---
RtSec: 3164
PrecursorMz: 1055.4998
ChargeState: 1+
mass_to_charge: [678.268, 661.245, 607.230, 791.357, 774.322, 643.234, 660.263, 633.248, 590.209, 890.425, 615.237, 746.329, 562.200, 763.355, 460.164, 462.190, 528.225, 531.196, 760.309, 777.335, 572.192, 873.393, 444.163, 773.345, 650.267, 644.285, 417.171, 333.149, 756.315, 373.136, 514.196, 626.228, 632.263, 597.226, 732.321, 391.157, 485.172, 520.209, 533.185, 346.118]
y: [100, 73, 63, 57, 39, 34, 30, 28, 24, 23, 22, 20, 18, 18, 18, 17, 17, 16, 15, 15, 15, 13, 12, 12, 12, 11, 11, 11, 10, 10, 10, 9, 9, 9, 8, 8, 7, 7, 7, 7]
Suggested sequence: SEENFAIVF (confidence 0.99)
Modifications: none
Calculated mass: 1054.4971 Da
Precursor error: -4.4 ppm
Share of listed intensity explained: 63%
Bonds covered: 6 of 8
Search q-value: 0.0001
Organism: Homo sapiens
Order taken from the database: S1-E3
Peak annotations: 678.27 = b6 | 661.25 = b6-NH3 | 607.23 = b5 | 791.36 = b7 | 774.32 = b7-NH3 | 660.26 = b6-H2O | 590.21 = b5-NH3 | 890.43 = b8 | 763.36 = a7 | 460.16 = b4 | 462.19 = int ENFA | 873.39 = b8-NH3 | 773.35 = b7-H2O | 650.27 = a6 | 333.15 = int NFA | 373.14 = int EEN | 391.16 = int ENF | 346.12 = b3

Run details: The sample derives from Homo sapiens. Recorded for this sample: material: pleural effusion cells; clinical group: epithelioid malignant pleural mesothelioma; extract: HLA class I peptides (W6/32 immunoprecipitation). Sample preparation did not include digestion with a protease. Note that the instrument was Bruker Daltonics timsTOF series.